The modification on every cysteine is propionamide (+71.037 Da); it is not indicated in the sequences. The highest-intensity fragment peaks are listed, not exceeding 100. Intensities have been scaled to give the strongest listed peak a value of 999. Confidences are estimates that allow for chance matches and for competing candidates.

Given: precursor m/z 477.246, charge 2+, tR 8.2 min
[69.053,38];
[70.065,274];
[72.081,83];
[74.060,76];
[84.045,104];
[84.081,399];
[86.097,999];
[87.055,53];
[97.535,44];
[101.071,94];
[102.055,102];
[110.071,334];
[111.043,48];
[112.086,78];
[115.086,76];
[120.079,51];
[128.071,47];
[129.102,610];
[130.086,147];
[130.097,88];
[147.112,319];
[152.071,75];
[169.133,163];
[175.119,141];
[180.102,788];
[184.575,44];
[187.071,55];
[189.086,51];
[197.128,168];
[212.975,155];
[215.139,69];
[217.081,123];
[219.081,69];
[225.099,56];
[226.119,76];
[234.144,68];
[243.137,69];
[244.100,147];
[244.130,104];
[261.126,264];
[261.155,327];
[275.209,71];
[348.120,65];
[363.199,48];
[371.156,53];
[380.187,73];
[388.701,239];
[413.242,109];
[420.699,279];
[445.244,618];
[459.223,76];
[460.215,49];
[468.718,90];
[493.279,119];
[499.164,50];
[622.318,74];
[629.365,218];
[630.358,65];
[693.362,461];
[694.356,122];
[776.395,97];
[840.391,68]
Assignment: LM(+15.99)AEAM(+15.99)KK
Est. probability: 90%
Calculated monoisotopic mass: 952.4722 Da
Explained intensity: 51%
Precursor neutral mass: 952.477 Da
Order taken from the database: A5-M6
Peak labels: {"147.112": "y1", "275.209": "y2", "493.279": "y4", "622.318": "y5", "693.362": "y6", "840.391": "y7", "420.699": "y7²⁺", "261.126": "b2", "129.102": "y1-H2O", "130.086": "y1-NH3", "776.395": "y7-CH4SO", "388.701": "y7-CH4SO²⁺", "197.128": "b2-CH4SO", "445.244": "prec-CH4SO²⁺", "348.120": "M(+15.99)AE internal", "84.045": "imm. E-H2O", "84.081": "imm. K-NH3", "86.097": "imm. L/I", "102.055": "imm. E"}

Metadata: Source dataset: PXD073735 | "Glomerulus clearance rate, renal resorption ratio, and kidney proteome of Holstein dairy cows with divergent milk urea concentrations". Organism: Bos taurus. Conditions of this sample: strain: German Holstein; material: kidney cortex and medulla; medium: total mixed ration, 15% crude protein. Enzyme used for proteolysis: trypsin. For these measurements the instrument was Q Exactive HF.